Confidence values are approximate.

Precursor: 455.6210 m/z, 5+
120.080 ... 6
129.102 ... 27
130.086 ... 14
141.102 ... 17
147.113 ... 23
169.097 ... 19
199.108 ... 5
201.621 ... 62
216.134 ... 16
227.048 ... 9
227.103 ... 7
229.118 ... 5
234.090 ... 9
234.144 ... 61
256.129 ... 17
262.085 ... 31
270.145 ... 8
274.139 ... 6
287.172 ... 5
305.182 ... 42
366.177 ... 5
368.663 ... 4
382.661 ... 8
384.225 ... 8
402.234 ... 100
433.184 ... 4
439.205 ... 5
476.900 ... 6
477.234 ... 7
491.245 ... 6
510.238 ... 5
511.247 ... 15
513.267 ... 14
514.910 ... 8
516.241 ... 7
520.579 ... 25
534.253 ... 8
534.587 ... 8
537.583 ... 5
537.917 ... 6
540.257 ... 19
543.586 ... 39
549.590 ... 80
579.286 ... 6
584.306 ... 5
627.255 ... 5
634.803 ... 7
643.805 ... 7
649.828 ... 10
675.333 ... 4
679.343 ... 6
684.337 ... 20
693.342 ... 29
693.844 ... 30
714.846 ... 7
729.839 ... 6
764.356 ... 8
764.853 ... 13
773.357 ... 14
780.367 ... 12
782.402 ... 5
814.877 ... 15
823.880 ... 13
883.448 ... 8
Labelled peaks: 147.11 is y1+, 234.14 is y2+, 305.18 is y3+, 402.23 is y4+, 201.62 is y4++, 262.09 is b2+, 627.26 is b5+, 382.66 is b6++, 433.18 is b7++, 439.21 is b10+++, 714.85 is b11++, 476.90 is b11+++, 780.37 is b12++, 520.58 is b12+++, 823.88 is b13++, 549.59 is b13+++, 129.10 is y1-H2O+, 130.09 is y1-NH3+, 216.13 is y2-H2O+, 287.17 is y3-H2O+, 384.23 is y4-H2O+, 513.27 is y5-H2O+, 814.88 is b13-H2O++, 234.09 is a2+, 141.10 is PA-CO internal, 169.10 is PA internal, 199.11 is PE-CO internal, 227.10 is PE internal, 229.12 is VE internal, 256.13 is PAS internal, 366.18 is VEH internal, 120.08 is immonium F, 477.23 is b11+++ M+1
Top candidate: TC(+57.02)VEHHTFFRLMSPEPASK (0.99)
Mods: carbamidomethylation on C2
Chemical formula: C100H152N28O29S2
Precursor mass error: -1.5 ppm
Matched intensity: 67%
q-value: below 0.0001
Protein: Protein 4.1 homolog isoform X1 (LOC113494423, A0A7E5VJS5)
Location: 302-320
Species: Trichoplusia ni

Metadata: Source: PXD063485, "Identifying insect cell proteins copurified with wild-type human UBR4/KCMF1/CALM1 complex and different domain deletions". The sample analysed here came from Trichoplusia ni. Proteolysis: trypsin. The mass spectrometer used was Orbitrap Exploris 480, with HCD as the fragmentation method.